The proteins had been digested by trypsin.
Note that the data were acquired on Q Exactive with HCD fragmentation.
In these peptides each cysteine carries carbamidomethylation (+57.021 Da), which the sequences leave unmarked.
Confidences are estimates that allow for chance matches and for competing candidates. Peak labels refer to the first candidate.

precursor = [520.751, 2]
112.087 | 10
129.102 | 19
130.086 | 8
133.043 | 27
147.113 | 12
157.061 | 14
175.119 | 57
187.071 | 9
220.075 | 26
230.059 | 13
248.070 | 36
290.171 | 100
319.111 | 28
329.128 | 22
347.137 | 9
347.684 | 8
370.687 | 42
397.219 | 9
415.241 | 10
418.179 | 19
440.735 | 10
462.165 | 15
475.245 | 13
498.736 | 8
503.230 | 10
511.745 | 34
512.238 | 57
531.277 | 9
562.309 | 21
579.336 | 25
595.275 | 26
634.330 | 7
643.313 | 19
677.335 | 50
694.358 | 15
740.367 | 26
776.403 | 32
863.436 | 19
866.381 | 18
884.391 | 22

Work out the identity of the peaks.
imm R-NH3 = 112.087; a1+ = 133.043; y1+ = 175.119; a2+ = 220.075; b2-H2O+ = 230.059; b2+ = 248.070; y4++ = 290.171; b3-H2O+ = 329.128; b3+ = 347.137; y5++ = 347.684; y6++ = 397.219; y3-NH3+ = 415.241; y7++ = 440.735; b4+ = 462.165; p-H2O++ = 511.745; p-NH3++ = 512.238; y4-NH3+ = 562.309; y4+ = 579.336; y5-NH3+ = 677.335; y5+ = 694.358; y6-NH3+ = 776.403; y7-NH3+ = 863.436; b7+ = 866.381

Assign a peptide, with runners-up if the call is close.
CSVDFTRR
Certainty: very strong, 99%
Other candidates: -

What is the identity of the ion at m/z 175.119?
The m/z 175.119 peak is y1+, meaning the last residue (R), charge 1+.

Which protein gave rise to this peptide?
Leukotriene A-4 hydrolase (LTA4H, P09960), residues 26 to 33.

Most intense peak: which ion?
m/z 290.171 represents y4++, namely the last 4 residues (FTRR), charge 2+.